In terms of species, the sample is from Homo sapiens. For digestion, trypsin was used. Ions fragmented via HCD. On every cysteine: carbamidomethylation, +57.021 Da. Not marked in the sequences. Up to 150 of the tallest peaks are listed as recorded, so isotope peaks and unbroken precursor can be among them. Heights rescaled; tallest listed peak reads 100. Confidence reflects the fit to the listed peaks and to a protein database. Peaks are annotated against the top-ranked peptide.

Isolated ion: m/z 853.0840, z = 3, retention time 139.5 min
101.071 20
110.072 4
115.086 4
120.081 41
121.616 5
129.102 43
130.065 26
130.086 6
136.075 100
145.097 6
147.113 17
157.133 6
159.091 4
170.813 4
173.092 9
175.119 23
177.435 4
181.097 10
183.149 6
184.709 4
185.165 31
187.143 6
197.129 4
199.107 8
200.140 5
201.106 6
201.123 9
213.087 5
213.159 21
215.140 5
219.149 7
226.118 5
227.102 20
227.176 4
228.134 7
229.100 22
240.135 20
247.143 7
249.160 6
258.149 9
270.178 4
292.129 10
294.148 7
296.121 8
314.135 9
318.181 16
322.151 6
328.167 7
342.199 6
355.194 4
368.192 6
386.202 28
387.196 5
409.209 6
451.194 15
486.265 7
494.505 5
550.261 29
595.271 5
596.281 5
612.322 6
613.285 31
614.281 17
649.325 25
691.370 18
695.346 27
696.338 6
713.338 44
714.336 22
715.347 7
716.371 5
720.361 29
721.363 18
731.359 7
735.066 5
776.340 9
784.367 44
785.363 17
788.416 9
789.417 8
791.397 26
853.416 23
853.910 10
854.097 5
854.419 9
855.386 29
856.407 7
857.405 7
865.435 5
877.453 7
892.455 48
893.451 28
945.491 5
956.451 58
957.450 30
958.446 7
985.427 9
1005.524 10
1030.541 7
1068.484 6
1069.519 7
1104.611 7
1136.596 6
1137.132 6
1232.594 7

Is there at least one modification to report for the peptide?
Yes. The peptide carries the following: oxidation on M21.

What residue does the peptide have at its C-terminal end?
Residue: arginine (R).

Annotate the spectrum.
175.12	y1
322.15	y2
451.19	y3
550.26	y4
713.34	y5
784.37	y6
855.39	y7
956.45	y8
1069.52	y9
1232.59	y10
258.15	b2
386.20	b3
387.20	y3-CH4SO
486.27	y4-CH4SO
649.33	y5-CH4SO
720.36	y6-CH4SO
791.40	y7-CH4SO
892.46	y8-CH4SO
240.14	b2-H2O
368.19	b3-H2O
596.28	b5-H2O
695.35	b6-H2O
696.34	b6-NH3
296.12	internal-PES-H2O
314.14	internal-PES
328.17	internal-PMV
613.29	internal-PESLAD
101.07	Q immonium
136.08	Y immonium
714.34	y5 isotope
721.36	y6-CH4SO isotope
785.36	y6 isotope
957.45	y8 isotope
958.45	y8 2nd isotope

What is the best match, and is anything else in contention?
EKQPMVPESLADYITAAYVEM(ox)R (confidence 99%)

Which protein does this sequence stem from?
DNA replication licensing factor MCM7 (MCM7, P33993), residues 568 to 589.

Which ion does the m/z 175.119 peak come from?
Ion: y1. m/z: 175.119. Corresponds to the last residue (R), charge 1+.

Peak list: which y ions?
y1, y2, y3, y4, y5, y6, y7, y8, y9 and y10.